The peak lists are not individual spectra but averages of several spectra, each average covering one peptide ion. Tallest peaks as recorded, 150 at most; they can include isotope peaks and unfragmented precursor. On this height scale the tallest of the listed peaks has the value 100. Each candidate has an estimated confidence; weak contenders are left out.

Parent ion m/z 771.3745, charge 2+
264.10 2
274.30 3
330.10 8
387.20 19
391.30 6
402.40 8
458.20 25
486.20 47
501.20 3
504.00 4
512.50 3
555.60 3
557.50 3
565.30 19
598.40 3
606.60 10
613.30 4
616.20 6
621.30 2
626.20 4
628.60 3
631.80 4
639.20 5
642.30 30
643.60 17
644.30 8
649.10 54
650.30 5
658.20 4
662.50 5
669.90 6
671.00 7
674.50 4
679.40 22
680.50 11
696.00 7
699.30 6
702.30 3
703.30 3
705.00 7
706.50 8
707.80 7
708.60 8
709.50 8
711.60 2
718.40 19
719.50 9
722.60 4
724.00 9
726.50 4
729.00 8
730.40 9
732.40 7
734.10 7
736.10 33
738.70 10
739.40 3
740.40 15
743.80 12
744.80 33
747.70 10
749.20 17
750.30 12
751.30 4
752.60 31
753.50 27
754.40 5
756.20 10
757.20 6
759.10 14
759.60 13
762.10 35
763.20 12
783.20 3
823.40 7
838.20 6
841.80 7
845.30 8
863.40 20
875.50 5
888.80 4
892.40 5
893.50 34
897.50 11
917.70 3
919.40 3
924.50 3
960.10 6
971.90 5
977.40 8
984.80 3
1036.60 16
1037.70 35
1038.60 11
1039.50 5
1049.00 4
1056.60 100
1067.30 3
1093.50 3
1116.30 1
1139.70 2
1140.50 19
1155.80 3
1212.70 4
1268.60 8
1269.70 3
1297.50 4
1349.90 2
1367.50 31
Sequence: Q[-17.0265]AM[+15.9949]GVYLTNYQVR [very high]
Elemental formula: C68H104N18O21S
Monoisotopic mass: 1540.7344 Da
Bond coverage: 9 of 12
Order not shown by the fragments: Q1-M3, L7-T8
Explained peaks: 274.30 is y2 +VR, 565.30 is y4 +YQ, 679.40 is y5 +N, 893.50 is y7 +LT, 1056.60 is y8 +Y, 1212.70 is y10 +GV, 330.10 is b3 +Q[-17.0265]AM[+15.9949], 387.20 is b4 +G, 486.20 is b5 +V, 863.40 is b8 +YLT, 977.40 is b9 +N, 1140.50 is b10 +Y, 1268.60 is b11 +Q, 1367.50 is b12 +V, 875.50 is y7-H2O, 845.30 is b8-H2O, 458.20 is a5, 621.30 is a6, 762.10 is prec-H2O++, 1269.70 is b11 M+1

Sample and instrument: The origin of the sample is Schizosaccharomyces pombe. The fragments were produced by CID. Fragments were measured at unit resolution, so match them within 0.5 m/z.